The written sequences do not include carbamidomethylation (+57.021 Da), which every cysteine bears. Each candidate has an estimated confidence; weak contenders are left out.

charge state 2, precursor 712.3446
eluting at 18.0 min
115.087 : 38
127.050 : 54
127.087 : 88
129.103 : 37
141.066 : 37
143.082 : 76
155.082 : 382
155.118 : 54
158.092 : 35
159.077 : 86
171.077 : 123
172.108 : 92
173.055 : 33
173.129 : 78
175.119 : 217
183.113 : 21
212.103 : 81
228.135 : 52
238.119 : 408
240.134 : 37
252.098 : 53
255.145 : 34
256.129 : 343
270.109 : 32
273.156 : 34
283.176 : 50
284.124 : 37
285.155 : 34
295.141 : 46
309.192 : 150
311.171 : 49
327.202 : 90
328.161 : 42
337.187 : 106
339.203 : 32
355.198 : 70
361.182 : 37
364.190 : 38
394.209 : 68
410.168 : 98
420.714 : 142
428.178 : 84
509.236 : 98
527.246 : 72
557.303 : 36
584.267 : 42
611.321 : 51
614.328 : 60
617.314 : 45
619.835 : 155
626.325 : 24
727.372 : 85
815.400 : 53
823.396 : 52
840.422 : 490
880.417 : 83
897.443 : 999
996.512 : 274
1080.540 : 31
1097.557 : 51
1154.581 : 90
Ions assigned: PG-CO internal = 127.09, GT-H2O internal = 141.07, GP[Oxidation]-CO internal = 143.08, PG internal = 155.08, y1-NH3 = 158.09, GT internal = 159.08, GP[Oxidation] internal = 171.08, b2 = 173.06, y1 = 175.12, PGT-H2O internal = 238.12, b3-H2O = 252.10, PGT internal = 256.13, b3 = 270.11, GP[Oxidation]P[Oxidation] internal = 284.12, GPVG internal = 311.17, PGTV internal = 355.20, y3 = 361.18, y7(2+) = 364.19, b5-H2O = 410.17, y8(2+) = 420.71, b5 = 428.18, b6-H2O = 509.24, b6 = 527.25, y5 = 557.30, b7 = 584.27, y6 = 614.33, y13-H2O(2+) = 617.31, y13(2+) = 626.33, y7 = 727.37, y8-NH3 = 823.40, y8 = 840.42, y9-NH3 = 880.42, y9 = 897.44, y10 = 996.51, y11-NH3 = 1080.54, y11 = 1097.56, y12 = 1154.58
Putative peptide: GDPGTVGP[Oxidation]P[Oxidation]GPVGER (good, 90%)
PTMs: oxidation on P8 and oxidation on P9; Elemental formula: C59H94N18O23; Calculated mass: 1422.6739 Da; Share of listed intensity explained: 77%; From protein: Collagen alpha-2(V) chain (COL5A2, P05997); Position in protein: 507-521

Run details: Sample organism: Homo sapiens. The sample: material: Achilles tendon; extract: fascicle (laser capture). Digest: trypsin. Instrument for these spectra: Q Exactive.